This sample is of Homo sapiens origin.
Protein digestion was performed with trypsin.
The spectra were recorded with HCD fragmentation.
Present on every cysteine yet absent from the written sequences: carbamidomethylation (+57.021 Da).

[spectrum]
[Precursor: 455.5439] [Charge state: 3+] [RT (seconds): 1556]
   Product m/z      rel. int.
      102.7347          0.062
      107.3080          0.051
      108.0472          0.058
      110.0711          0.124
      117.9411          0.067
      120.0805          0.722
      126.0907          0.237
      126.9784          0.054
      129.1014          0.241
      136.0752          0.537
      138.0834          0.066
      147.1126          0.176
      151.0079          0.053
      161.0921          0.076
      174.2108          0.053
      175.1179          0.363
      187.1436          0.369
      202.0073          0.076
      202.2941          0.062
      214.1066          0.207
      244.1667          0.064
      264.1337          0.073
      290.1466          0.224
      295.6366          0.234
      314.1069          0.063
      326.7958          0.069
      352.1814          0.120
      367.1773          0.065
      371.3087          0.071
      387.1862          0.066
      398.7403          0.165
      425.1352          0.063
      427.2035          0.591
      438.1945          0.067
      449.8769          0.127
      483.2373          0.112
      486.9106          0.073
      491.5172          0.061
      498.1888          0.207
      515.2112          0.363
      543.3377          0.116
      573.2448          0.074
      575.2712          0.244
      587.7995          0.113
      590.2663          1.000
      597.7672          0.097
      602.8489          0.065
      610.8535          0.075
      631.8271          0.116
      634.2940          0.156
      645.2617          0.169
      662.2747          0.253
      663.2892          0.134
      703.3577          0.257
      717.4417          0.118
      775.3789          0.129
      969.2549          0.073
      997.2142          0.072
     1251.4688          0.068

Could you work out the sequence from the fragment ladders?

In neutral form, the 3+ precursor at m/z 455.5439 has a mass of 1363.610 Da.

Take water plus a proton (19.018) as the start and read the y series from the C-terminus:
y1 175.1179: +156.1001 = R
y2 290.1466: +115.0287 = D
y3 427.2035: +137.0569 = H
y4 590.2663: +163.0628 = Y
y5 703.3577: +113.0914 = L/I
Last y ion to MH+: 661.26 = a gap (residues unknown)

In the b series, reading runs from the N-terminus and begins at a proton (1.007):
b ion 515.2112: +514.2039 = a gap (residues unknown)
b ion 662.2747: +147.0635 = F

Sequence with mass gaps: <gap 514.2039>FLYHDR. L = Leu or Ile.

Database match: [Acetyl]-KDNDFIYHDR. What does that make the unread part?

[Acetyl]-KDND accounts for the 514.2039 gap (calc. 514.202).
Calculated mass 1363.616 Da; observed 1363.610 Da.

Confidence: confident, 99%
Peaks accounted for: imm. H 110.07, imm. F 120.08, imm. Y 136.08, y_1 175.12, y_3++ 214.11, y_2 290.15, y_4++ 295.64, y_5++ 352.18, y_3 427.20, prec-NH3+++ 449.88, b_4-NH3 498.19, b_4 515.21, y_4-NH3 573.24, y_4 590.27, y_9++ 597.77, b_5-NH3 645.26, b_5 662.27, y_5 703.36